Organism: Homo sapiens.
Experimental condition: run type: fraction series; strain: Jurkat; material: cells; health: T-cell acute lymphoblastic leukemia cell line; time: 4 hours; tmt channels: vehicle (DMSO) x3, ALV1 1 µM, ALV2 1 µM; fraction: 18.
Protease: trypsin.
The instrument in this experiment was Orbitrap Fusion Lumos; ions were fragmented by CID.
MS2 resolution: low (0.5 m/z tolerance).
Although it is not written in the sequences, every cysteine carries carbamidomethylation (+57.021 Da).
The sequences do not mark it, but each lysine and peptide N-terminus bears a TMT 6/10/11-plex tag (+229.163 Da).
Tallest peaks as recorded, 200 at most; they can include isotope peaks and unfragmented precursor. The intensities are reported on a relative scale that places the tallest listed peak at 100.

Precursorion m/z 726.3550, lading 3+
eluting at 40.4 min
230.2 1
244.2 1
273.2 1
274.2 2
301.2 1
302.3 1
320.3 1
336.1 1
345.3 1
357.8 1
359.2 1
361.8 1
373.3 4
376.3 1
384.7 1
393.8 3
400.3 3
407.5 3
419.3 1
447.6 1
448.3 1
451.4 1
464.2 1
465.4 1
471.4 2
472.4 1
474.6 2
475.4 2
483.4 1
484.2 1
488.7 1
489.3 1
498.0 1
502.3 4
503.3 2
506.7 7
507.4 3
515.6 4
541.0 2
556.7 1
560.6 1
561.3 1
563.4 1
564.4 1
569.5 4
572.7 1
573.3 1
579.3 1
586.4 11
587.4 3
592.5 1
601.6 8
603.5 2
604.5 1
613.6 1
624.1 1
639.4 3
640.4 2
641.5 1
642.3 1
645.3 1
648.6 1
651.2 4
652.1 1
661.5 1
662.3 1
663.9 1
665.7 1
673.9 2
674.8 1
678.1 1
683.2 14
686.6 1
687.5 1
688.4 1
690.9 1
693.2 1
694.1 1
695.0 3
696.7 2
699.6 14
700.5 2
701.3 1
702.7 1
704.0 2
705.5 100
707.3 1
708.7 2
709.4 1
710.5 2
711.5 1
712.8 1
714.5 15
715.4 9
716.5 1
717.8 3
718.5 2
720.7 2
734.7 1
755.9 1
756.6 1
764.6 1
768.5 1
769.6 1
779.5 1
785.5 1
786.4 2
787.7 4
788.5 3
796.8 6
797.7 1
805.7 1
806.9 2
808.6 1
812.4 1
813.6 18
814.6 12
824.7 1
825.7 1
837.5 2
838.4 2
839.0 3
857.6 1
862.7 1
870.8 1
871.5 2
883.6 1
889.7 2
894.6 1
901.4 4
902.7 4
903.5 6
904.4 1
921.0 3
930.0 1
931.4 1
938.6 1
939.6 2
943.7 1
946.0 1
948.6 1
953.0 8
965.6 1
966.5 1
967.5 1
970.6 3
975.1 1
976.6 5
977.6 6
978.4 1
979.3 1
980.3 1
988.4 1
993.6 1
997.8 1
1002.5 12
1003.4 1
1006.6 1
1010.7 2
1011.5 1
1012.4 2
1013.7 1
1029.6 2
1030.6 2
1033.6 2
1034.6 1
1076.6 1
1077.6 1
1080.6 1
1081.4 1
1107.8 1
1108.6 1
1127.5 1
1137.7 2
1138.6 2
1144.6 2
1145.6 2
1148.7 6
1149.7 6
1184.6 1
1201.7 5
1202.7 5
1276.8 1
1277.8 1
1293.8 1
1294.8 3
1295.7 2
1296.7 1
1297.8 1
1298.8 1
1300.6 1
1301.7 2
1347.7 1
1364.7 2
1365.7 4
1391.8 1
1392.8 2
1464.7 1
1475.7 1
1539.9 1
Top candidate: AVADQVYGDQDM(ox)HEVVR
Reliability: high
Mods: oxidation on M12
Formula: C89[13C]4H146N25[15N]O32S
Matched intensity: 25%
Taxon: Homo sapiens
Neutral mass: 2176.043 Da
Peak assignments:
| m/z | ion |
|---|---|
| 373.3 | y3 |
| 502.3 | y4 |
| 639.4 | y5 |
| 786.4 | y6 |
| 393.8 | y6^2 |
| 901.4 | y7 |
| 515.6 | y8^2 |
| 1201.7 | y10 |
| 601.6 | y10^2 |
| 1364.7 | y11 |
| 683.2 | y11^2 |
| 400.3 | b2 |
| 471.4 | b3 |
| 586.4 | b4 |
| 714.5 | b5 |
| 813.6 | b6 |
| 976.6 | b7 |
| 1148.7 | b9 |
| 673.9 | y11-H2O^2 |
| 472.4 | b3+i |
| 503.3 | y4+i |
| 587.4 | b4+i |
| 814.6 | b6+i |